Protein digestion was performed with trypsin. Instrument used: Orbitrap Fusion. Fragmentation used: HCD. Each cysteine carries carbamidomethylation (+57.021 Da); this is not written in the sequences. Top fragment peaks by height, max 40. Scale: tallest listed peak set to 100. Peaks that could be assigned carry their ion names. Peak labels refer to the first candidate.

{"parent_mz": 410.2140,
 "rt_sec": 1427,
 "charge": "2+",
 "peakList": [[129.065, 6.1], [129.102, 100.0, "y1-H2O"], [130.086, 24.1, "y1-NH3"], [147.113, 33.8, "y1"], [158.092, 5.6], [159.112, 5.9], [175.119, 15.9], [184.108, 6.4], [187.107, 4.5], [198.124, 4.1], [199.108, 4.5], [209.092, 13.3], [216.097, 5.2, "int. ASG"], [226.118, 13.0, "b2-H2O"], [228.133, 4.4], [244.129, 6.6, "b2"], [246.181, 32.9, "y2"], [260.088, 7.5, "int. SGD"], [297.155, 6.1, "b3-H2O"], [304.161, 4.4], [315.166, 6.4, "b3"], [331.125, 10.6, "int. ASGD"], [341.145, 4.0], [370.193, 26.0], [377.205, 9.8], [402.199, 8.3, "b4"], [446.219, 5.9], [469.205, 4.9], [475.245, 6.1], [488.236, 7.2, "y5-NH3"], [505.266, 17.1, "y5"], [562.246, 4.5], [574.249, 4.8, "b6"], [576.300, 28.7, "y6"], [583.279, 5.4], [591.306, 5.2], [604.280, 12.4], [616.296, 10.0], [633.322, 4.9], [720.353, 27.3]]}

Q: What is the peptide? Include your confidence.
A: DKASGDVK
Conf.: 0.99

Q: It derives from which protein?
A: Treacle protein (TCOF1, Q13428), residues 1393 to 1400.

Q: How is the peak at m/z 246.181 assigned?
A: m/z 246.181, ion y2, the last 2 residues (VK), charge 1+.